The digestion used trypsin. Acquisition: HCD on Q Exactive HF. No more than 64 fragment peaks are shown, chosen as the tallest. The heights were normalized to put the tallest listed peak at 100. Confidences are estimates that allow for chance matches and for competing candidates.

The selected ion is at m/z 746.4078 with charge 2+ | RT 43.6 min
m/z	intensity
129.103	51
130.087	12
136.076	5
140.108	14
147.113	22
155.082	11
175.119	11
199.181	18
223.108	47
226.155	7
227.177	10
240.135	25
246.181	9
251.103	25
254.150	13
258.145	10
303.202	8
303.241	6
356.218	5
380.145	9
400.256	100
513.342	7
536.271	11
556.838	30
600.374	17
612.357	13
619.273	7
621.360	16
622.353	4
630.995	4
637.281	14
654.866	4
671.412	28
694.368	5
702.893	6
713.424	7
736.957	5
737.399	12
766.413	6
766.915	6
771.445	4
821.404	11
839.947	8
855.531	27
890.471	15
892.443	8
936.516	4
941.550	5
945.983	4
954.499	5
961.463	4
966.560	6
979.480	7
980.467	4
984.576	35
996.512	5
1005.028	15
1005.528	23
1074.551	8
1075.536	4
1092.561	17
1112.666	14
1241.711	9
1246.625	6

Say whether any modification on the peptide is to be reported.
Yes, this peptide carries propionylation on K6.

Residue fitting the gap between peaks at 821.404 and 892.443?
A residue mass of 71.037, that of alanine (A), matches the observed gap of 71.039.

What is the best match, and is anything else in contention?
1. SYEKEK[+56.0262]ASLPGVK (90%)

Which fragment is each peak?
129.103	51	y1-H2O+
130.087	12	y1-NH3+
136.076	5	imm(Y)
140.108	14	unknown
147.113	22	y1+
155.082	11	internal-PG
175.119	11	unknown
199.181	18	unknown
223.108	47	a2+
226.155	7	unknown
227.177	10	unknown
240.135	25	internal-EK-H2O
246.181	9	y2+
251.103	25	b2+
254.150	13	internal-PGV
258.145	10	internal-EK
303.202	8	y3+
303.241	6	unknown
356.218	5	unknown
380.145	9	b3+
400.256	100	y4+
513.342	7	y5+
536.271	11	unknown
556.838	30	y10++
600.374	17	y6+
612.357	13	y11-H2O++
619.273	7	b5-H2O+
621.360	16	y11++
622.353	4	unknown
630.995	4	unknown
637.281	14	b5+
654.866	4	unknown
671.412	28	y7+
694.368	5	unknown
702.893	6	y12++
713.424	7	unknown
736.957	5	unknown
737.399	12	parent-H2O++
766.413	6	unknown
766.915	6	unknown
771.445	4	unknown
821.404	11	b6+
839.947	8	unknown
855.531	27	y8+
890.471	15	unknown
892.443	8	b7+
936.516	4	unknown
941.550	5	unknown
945.983	4	unknown
954.499	5	unknown
961.463	4	b8-H2O+
966.560	6	y9-H2O+
979.480	7	b8+
980.467	4	unknown
984.576	35	y9+
996.512	5	unknown
1005.028	15	unknown
1005.528	23	unknown
1074.551	8	b9-H2O+
1075.536	4	b9-NH3+
1092.561	17	b9+
1112.666	14	y10+
1241.711	9	y11+
1246.625	6	b11+

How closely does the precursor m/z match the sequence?
Referenced to the computed m/z of 746.4063, the error is +2.0 ppm.

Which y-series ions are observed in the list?
y1, y2, y3, y4, y5, y6, y7, y8, y9, y10, y11 and y12.

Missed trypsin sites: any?
Yes, 1; the enzyme did not cut after K4.